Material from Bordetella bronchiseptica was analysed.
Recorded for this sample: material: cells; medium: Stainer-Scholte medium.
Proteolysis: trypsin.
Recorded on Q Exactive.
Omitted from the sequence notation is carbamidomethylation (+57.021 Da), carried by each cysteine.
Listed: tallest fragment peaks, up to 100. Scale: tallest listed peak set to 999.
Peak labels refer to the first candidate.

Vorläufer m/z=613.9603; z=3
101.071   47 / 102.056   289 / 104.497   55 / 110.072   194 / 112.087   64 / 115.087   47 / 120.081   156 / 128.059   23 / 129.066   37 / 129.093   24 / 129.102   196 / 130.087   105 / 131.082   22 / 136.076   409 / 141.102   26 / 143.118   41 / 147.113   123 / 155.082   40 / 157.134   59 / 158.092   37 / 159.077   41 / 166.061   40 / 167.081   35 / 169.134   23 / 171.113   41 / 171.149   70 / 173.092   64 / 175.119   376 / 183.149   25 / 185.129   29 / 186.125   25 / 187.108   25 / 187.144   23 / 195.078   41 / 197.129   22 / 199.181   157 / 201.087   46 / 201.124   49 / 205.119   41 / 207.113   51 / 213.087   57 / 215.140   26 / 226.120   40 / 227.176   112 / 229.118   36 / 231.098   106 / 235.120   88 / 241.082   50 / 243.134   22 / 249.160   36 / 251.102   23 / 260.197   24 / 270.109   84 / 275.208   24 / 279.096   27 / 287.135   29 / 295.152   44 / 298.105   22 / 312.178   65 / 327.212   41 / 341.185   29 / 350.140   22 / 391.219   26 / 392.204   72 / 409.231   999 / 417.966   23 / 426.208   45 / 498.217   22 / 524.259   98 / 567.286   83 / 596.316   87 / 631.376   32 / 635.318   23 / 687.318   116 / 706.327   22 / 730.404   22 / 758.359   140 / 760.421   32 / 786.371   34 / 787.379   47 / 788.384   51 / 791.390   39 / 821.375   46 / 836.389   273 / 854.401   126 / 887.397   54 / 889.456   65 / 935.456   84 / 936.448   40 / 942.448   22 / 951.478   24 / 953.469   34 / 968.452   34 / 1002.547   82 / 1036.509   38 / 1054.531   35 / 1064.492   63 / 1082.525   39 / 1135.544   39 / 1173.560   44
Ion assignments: 409.231 = y_3; 136.076 = imm Y; 175.119 = y_1; 102.056 = a_1; 836.389 = b_8-H2O; 110.072 = imm H; 758.359 = y_6; 854.401 = b_8; 687.318 = y_5; 231.098 = a_2; 524.259 = y_4; 235.120 = PH internal; 935.456 = b_9-H2O; 270.109 = PGD internal; 567.286 = b_5-H2O; 392.204 = y_3-NH3; 312.178 = y_2; 112.087 = imm R-NH3; 173.092 = EA-CO internal; 1064.492 = b_10-H2O; 213.087 = DP internal; 887.397 = y_7; 241.082 = b_2-H2O; 201.124 = VE-CO internal; 201.087 = EA internal; 426.208 = RPGD internal; 295.152 = y_2-NH3; 327.212 = GLR internal; 205.119 = y_3++; 171.113 = GL internal; 143.118 = GL-CO internal; 155.082 = PG internal; 936.448 = b_9-NH3; 1135.544 = b_11-H2O; 791.390 = y_14++; 158.092 = y_1-NH3; 229.118 = VE internal; 953.469 = b_9; 968.452 = y_8-H2O; 279.096 = YD internal; 391.219 = y_3-H2O; 251.102 = YD-CO internal; 498.217 = PGDVE internal; 298.105 = b_3-H2O
Assignment: EEGLRPGDVEAYDPHR [0.99]
Mods: none; Calculated monoisotopic mass: 1838.8547 Da; Error: +2.4 ppm; Explained intensity: 64%; Bonds covered: 9 of 15; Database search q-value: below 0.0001; Observed mass: 1838.859 Da; Order taken from the database: G3-D8